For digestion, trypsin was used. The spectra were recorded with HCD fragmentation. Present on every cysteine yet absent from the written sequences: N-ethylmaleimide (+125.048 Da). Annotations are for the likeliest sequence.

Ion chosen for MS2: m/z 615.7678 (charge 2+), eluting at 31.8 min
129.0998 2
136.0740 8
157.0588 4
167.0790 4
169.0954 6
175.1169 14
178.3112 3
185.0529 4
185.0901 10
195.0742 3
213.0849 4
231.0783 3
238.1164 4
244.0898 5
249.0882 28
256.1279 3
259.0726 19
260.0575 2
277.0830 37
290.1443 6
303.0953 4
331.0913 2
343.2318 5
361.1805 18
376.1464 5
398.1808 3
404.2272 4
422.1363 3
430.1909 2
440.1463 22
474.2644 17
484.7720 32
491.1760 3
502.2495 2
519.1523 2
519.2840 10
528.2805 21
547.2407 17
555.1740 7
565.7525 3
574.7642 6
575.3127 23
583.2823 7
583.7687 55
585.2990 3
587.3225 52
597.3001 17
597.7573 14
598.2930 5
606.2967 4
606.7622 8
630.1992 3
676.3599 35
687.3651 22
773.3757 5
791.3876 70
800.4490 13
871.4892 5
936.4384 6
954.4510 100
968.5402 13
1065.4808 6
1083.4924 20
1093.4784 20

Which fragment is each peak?
136.0740 -> Y immonium | 175.1169 -> y1 | 213.0849 -> b2-CH4SO | 249.0882 -> a2 | 259.0726 -> b2-H2O | 277.0830 -> b2 | 290.1443 -> y2 | 361.1805 -> y3 | 376.1464 -> b3-CH4SO | 422.1363 -> b3-H2O | 440.1463 -> b3 | 474.2644 -> y4 | 491.1760 -> b4-CH4SO | 555.1740 -> b4 | 575.3127 -> y5 | 583.7687 -> precursor-CH4SO^2+ | 606.7622 -> precursor-H2O^2+ | 676.3599 -> y6 | 773.3757 -> y7-H2O | 791.3876 -> y7 | 936.4384 -> y8-H2O | 954.4510 -> y8 | 1065.4808 -> y9-H2O | 1083.4924 -> y9

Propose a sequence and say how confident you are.
M[Oxidation]EYDTTLADR
Estimated probability: 0.99
Alternatives: n/a

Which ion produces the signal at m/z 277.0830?
Peak at m/z 277.0830, assigned b2: the first 2 residues (ME), charge 1+.

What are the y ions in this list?
y1, y2, y3, y4, y5, y6, y7, y8 and y9.

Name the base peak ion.
m/z 954.4510 is due to y8, that is, the last 8 residues (YDTTLADR), charge 1+.

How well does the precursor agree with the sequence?
Computed m/z 615.7690, giving -1.9 ppm error.